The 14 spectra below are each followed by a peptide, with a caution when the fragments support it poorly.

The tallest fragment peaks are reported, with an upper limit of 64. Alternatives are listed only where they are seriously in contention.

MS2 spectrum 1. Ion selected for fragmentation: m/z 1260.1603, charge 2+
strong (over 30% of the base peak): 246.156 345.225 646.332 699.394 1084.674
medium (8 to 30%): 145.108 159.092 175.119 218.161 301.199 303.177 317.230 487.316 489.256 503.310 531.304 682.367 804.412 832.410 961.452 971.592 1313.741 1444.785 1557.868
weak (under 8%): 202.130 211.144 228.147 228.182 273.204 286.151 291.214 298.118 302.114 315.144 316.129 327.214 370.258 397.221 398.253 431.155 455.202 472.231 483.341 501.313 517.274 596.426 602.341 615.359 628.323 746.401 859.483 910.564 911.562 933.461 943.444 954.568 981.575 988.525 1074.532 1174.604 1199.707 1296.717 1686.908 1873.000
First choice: not identified

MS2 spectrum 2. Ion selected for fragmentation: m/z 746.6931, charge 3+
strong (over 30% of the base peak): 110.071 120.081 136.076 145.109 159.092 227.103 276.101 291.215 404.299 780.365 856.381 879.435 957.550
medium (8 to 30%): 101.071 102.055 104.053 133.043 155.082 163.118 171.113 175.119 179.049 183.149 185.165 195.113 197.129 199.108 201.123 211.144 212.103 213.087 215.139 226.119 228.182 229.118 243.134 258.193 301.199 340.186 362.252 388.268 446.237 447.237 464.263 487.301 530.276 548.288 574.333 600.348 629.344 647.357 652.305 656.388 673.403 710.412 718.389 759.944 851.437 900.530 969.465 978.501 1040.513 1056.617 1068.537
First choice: not identified

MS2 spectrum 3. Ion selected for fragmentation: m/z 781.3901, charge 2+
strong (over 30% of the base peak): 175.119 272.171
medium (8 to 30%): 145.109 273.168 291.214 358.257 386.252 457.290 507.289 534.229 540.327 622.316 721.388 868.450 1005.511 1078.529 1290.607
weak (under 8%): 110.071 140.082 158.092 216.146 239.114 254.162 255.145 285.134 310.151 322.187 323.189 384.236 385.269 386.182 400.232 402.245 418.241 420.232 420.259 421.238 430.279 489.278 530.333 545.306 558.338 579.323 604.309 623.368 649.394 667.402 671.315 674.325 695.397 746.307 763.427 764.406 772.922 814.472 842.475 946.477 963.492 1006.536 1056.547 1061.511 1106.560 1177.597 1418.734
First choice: [iTRAQ4plex]-LTADFRDDPDPR (confidence 85%)
Assigned peaks: 272.17 y2 | 175.12 y1 | 1078.53 b8 | 145.11 intact tag | 1290.61 b10 | 534.23 internal DFRD | 545.31 b4 | 255.15 y2-NH3 | 254.16 y2-H2O | 158.09 y1-NH3 | 946.48 b7-NH3 | 430.28 b3 | 1061.51 b8-NH3

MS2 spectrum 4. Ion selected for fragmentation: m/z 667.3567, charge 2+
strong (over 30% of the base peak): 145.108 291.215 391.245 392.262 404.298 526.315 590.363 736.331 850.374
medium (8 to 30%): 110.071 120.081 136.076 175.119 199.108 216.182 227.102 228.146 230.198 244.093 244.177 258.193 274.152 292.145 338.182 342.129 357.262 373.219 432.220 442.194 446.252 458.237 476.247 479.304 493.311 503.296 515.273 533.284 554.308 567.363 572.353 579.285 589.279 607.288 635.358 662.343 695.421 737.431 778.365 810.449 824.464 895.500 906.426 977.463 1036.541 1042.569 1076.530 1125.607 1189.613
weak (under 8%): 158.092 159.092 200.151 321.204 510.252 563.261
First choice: [iTRAQ4plex]-M[Oxidation]FASFPTTK[iTRAQ4plex] (confidence 90%)
Assigned peaks: 291.22 y1 | 590.36 y4 | 145.11 intact tag | 392.26 y2 | 635.36 parent-CH4SO++ | 737.43 y5 | 292.15 b1 | 446.25 b3-CH4SO | 824.46 y6 | 533.28 b4-CH4SO | 493.31 y3 | 120.08 imm. F | 895.50 y7 | 1042.57 y8 | 572.35 y4-H2O | 510.25 b3

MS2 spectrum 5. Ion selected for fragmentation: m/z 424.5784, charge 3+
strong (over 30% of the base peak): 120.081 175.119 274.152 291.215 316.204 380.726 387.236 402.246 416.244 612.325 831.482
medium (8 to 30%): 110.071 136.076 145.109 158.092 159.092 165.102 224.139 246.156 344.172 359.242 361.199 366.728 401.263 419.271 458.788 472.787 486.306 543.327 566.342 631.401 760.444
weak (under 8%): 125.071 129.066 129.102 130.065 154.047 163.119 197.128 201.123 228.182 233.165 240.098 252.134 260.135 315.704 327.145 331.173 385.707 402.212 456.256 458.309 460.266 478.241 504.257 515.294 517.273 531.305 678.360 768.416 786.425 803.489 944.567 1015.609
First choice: unidentified

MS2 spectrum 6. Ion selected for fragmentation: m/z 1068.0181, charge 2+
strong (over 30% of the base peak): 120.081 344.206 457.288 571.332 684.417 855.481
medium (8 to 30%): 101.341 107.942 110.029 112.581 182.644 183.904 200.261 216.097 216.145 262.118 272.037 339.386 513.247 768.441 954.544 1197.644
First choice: no confident match

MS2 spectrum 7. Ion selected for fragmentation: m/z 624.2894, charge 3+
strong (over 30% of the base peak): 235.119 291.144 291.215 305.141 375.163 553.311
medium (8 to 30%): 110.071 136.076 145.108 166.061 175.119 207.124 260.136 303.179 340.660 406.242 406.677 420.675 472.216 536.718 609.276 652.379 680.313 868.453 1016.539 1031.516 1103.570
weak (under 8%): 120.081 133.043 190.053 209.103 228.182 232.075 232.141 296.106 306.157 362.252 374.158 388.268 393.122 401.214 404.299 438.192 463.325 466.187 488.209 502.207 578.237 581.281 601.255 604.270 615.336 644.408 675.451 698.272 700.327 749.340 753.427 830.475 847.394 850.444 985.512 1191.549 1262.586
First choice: [iTRAQ4plex]-DDPSAC[Carbamidomethyl]TRM[Oxidation]SPSDK[iTRAQ4plex] (confidence 35%)
Assigned peaks: 375.16 b2 | 291.22 y1 | 406.24 y2 | 472.22 b3 | 260.14 b1 | 145.11 intact tag | 133.04 imm. C(cam) | 700.33 y11++ | 232.14 a1

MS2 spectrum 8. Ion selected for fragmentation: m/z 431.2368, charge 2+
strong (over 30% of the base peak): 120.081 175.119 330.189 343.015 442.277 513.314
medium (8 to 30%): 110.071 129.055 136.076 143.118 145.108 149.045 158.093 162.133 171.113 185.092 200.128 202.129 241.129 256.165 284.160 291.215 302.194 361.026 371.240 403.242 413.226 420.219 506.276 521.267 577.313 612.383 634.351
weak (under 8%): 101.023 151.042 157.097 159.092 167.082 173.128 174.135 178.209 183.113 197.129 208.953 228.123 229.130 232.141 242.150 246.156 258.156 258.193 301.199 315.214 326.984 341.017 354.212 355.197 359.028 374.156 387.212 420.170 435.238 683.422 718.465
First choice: unknown

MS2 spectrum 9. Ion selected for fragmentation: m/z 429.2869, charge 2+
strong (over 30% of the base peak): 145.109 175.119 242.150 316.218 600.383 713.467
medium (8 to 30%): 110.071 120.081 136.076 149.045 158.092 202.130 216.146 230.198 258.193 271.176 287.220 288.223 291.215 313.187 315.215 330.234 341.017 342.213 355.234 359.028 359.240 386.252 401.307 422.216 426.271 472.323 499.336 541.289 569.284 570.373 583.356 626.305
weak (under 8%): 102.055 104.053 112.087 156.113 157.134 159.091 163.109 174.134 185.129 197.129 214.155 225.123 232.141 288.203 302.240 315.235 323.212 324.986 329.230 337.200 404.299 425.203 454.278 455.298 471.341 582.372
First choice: [iTRAQ4plex]-LGALAIR (confidence 90%)
Assigned peaks: 175.12 y1 | 600.38 y6 | 145.11 intact tag | 242.15 internal GAL | 499.34 b4 | 386.25 b3 | 315.22 b2 | 472.32 y4 | 570.37 b5 | 271.18 y2-NH3 | 287.22 a2 | 158.09 y1-NH3 | 258.19 b1 | 313.19 internal GALA | 583.36 y6-NH3 | 359.24 y3 | 230.20 a1 | 342.21 y3-NH3 | 471.34 a4 | 455.30 y4-NH3 | 288.20 y2 | 112.09 imm. R-NH3

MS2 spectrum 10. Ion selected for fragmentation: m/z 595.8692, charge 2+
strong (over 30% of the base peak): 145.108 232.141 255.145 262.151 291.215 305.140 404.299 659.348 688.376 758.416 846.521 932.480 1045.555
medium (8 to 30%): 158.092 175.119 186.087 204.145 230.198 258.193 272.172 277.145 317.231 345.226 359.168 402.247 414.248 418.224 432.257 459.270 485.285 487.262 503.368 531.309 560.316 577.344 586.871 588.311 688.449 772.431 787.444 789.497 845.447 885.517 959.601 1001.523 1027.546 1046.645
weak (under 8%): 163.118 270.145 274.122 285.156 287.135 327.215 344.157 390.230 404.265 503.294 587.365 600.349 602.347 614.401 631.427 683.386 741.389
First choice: [iTRAQ4plex]-SISQNLLK[iTRAQ4plex] (confidence 80%)
Assigned peaks: 291.22 y1 | 404.30 y2 | 145.11 intact tag | 232.14 b1 | 846.52 y6 | 787.44 b6 | 959.60 y7 | 345.23 b2 | 204.15 a1 | 414.25 b3-H2O | 432.26 b3 | 560.32 b4 | 317.23 a2 | 586.87 parent-H2O++ | 327.22 b2-H2O | 404.27 a3 | 631.43 y4 | 614.40 y4-NH3

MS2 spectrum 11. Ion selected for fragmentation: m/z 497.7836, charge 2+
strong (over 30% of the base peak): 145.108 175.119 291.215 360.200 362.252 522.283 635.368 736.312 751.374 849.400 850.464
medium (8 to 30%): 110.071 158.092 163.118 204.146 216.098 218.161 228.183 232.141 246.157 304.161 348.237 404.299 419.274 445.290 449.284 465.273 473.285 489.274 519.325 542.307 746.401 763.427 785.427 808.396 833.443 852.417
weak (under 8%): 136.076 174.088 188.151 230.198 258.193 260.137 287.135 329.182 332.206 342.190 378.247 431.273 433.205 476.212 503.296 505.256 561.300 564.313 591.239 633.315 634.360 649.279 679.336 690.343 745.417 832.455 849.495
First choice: no reliable match

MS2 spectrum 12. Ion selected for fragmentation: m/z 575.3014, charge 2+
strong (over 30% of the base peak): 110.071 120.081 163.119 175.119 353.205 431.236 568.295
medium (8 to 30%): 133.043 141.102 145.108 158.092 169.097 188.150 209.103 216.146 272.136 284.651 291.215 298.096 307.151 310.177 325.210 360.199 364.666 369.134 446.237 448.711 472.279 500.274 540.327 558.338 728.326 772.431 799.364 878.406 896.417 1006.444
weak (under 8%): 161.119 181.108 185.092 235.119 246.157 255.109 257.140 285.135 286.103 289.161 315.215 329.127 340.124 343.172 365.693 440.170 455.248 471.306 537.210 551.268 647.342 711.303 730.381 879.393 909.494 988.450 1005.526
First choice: no reliable match

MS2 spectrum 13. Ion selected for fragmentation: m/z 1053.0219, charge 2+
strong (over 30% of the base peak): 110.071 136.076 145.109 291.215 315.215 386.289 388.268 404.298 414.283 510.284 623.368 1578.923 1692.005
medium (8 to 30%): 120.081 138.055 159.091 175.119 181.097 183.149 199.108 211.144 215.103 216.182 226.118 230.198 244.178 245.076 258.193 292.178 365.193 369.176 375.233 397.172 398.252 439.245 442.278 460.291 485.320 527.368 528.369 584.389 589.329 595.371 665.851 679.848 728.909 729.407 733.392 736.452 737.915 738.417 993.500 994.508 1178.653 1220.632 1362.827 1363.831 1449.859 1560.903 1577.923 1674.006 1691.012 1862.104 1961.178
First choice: no peptide assigned

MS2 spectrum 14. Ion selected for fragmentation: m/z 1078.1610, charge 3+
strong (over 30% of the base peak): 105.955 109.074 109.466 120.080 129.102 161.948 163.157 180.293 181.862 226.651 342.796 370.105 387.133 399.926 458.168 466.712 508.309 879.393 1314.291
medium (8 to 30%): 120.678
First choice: no reliable match

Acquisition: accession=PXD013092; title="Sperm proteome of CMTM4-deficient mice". Sample: Mus musculus. Sample details: material: sperm; itraq mix: Cmtm4 knockout and wild type. The peptides come from proteins digested with trypsin. Instrument of acquisition: Q Exactive.